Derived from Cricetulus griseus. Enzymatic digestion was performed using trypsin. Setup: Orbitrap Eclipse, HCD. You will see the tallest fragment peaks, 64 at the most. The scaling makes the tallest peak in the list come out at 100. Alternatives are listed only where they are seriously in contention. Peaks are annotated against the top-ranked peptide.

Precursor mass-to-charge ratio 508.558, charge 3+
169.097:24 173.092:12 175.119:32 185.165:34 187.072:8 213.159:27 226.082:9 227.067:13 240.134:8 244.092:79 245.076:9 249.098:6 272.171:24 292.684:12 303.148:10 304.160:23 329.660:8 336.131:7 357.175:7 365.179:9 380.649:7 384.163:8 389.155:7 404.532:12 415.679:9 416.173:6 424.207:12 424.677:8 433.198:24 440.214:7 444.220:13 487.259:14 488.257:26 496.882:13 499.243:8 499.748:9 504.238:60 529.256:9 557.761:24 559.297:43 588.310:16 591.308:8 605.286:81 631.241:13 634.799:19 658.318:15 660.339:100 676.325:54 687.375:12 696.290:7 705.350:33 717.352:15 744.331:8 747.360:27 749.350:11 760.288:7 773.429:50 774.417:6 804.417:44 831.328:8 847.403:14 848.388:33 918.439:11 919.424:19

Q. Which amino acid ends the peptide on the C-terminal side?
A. Arginine, symbol R.

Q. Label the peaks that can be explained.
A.
175.12 → y1 +R
304.16 → y2 +E
433.20 → y3 +E
504.24 → y4 +A
605.29 → y5 +T
303.15 → y5 2+
676.33 → y6 +A
747.36 → y7 +A
389.16 → b6 2+
424.68 → b7 2+ +A
416.17 → y3-NH3
658.32 → y6-H2O
329.66 → y6-H2O 2+
365.18 → y7-H2O 2+
240.13 → b2-NH3
631.24 → b5-NH3
760.29 → b6-NH3
380.65 → b6-NH3 2+
831.33 → b7-NH3

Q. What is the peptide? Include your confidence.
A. QKEM(ox)DEAATAEER
Reliability: 99%
Likely also present: VAC(cam)QGEVVR (2+, m/z 509.26): y6 687.38, b7 744.33, y7 847.40, y8 918.44